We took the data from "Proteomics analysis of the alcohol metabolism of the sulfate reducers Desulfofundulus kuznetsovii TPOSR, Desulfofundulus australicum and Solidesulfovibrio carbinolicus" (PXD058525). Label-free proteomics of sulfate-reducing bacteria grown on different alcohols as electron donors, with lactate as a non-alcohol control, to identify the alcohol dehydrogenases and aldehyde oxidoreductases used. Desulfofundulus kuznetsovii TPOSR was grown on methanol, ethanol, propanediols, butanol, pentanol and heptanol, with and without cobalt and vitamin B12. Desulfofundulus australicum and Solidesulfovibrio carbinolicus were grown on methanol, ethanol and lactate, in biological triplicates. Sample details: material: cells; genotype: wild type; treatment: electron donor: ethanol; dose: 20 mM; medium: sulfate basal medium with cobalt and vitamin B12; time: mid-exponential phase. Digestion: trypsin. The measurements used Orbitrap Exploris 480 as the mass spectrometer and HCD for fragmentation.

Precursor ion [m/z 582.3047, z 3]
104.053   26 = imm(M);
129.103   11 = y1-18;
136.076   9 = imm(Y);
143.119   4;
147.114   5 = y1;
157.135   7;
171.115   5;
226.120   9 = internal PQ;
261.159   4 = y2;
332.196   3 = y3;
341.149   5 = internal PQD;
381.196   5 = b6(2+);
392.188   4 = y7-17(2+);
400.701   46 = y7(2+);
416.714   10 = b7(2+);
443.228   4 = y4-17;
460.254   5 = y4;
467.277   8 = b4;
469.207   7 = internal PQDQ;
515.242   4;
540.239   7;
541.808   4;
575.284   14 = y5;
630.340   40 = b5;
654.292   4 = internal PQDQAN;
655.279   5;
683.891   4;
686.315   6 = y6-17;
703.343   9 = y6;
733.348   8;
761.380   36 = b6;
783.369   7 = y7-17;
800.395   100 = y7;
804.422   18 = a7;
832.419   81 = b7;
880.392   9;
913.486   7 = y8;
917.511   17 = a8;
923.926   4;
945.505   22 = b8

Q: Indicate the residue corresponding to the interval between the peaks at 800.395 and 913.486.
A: The separation is 113.091, consistent with leucine or isoleucine (L/I) at residue mass 113.084.

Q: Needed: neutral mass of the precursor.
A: 1743.892 Da, i.e. (m/z − 1.00728) × 3.

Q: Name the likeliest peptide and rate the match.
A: NRPVYMALPQDQANK - confident

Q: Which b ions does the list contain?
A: b4, b5, b6, b7 and b8.